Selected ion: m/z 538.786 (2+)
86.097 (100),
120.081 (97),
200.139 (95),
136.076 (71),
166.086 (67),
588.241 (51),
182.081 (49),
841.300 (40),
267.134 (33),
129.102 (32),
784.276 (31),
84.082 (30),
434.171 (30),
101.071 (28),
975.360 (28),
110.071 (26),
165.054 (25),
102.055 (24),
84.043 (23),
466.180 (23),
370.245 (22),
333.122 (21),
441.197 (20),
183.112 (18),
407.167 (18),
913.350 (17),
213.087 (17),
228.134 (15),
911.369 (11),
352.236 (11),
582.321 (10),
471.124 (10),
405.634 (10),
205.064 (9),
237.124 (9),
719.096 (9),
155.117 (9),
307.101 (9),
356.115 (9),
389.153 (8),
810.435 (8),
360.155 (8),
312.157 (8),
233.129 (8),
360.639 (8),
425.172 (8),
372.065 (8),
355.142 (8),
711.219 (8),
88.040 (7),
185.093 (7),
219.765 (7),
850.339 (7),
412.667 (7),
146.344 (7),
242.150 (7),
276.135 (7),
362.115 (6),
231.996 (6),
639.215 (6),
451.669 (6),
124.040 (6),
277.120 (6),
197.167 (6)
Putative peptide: KQIPDVETF - 95%
Elemental formula: C49H77N11O16 | Explained intensity: 37% | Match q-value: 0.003 | From protein: Serine/threonine kinase-like domain-containing protein STKLD1 (STKLD1, Q8NE28) | Protein positions: 262-270 | Species: Homo sapiens | Observed mass: 1075.557 Da
Labelled peaks: 86.097 Imm-L/I; 120.081 Imm-F; 166.086 y1; 267.134 y2; 84.082 Imm-K-NH3; 101.071 Imm-Q; 102.055 Imm-E; 84.043 Imm-E-H2O; 370.245 b3; 441.197 internal PDVE; 352.236 b3-H2O; 582.321 b5; 810.435 b7; 312.157 internal PDV; 88.040 Imm-D

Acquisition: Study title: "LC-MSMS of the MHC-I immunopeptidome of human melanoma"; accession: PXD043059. The sample derives from Homo sapiens. Sample details: extract: MHC class I immunoprecipitated peptides. Undigested sample; no protease applied. Instrument = orbitrap.